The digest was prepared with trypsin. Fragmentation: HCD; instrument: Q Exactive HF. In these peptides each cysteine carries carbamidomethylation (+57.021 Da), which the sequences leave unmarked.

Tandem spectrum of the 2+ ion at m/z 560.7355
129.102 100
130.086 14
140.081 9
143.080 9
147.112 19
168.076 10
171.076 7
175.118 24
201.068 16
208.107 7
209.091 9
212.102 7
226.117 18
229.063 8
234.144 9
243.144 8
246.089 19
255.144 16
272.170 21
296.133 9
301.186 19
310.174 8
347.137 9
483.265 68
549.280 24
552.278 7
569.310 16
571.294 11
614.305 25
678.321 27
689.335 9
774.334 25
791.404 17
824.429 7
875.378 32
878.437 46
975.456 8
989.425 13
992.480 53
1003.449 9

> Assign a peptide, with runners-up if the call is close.
MNTCMPNPR
Estimated confidence: 99%

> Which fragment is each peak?
175.118	y1
229.063	b2-NH3
246.089	b2
255.144	y2-NH3
272.170	y2
347.137	b3
483.265	y4
614.305	y5
774.334	y6
875.378	y7
989.425	y8

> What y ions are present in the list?
y1, y2, y4, y5, y6, y7 and y8.

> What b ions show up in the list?
b2 and b3.

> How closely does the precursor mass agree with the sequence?
By calculation the m/z is 560.7385, which means an error of -5.3 ppm.